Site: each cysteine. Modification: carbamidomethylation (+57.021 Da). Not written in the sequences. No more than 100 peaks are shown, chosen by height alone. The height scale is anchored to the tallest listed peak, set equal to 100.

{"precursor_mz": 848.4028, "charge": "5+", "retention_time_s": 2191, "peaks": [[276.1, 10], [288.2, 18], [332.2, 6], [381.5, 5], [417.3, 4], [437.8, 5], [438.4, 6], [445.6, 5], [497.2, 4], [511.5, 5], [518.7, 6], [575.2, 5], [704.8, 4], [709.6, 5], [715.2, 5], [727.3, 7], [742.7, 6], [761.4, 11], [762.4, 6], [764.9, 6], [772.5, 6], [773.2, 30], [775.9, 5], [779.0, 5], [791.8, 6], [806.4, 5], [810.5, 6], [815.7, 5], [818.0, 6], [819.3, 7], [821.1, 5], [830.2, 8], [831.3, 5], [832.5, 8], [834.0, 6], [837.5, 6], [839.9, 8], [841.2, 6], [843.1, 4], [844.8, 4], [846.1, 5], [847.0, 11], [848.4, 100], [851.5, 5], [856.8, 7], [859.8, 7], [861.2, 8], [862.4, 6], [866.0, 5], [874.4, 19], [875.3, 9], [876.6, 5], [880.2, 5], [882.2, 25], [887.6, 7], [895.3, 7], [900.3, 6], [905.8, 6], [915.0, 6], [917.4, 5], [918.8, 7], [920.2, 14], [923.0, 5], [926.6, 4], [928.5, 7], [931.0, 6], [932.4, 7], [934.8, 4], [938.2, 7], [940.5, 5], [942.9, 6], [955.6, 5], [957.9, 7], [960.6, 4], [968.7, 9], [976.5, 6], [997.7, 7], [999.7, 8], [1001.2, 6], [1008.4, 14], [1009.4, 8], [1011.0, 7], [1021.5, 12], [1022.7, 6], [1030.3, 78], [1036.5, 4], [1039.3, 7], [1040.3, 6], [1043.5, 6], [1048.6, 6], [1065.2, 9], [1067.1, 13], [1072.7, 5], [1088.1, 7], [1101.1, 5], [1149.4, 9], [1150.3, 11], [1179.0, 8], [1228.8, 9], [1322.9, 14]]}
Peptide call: FRCPEALFQPSFLGMESAGIHETSYNSIM[Oxidation]KCDIDIR isolated at M+2, probability 0.85 / FRCPEALFQPSFLGM[Oxidation]ESAGIHETSYNSIMKCDIDIR isolated at M+2, probability 0.10
Modified residues: oxidation on M29; Explained intensity: 18%; Neutral mass: 4236.978 Da (M+2 peak); Stretches of unproven order: F1-A6, Q9-P10, F12-L13, G14-M15, E16-H21, E22-S24, Y25-D34, I35-R36
Annotated peaks (best match):
882.2  y23³⁺
874.4  b7
288.2  y2
1021.5  b8
761.4  b6
276.1  a2
875.3  b7 isotope
968.7  y25³⁺
1149.4  b9 or b30³⁺
997.7  y26³⁺
819.3  y21³⁺
931.0  y15²⁺
772.5  y12²⁺
762.4  b6 isotope
437.8  b7²⁺

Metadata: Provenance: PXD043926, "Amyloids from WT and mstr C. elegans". Sample from Caenorhabditis elegans. Conditions of this sample: strain: N2; genotype: wild type; material: whole worms; time: young adult; extract: amyloid enrichment (water-recovered, NaCl-precipitated insoluble fraction). The protein sample was treated with trypsin for digestion. Instrument: Orbitrap Fusion Lumos, HCD. Fragments were measured at unit resolution, so match them within 0.5 m/z.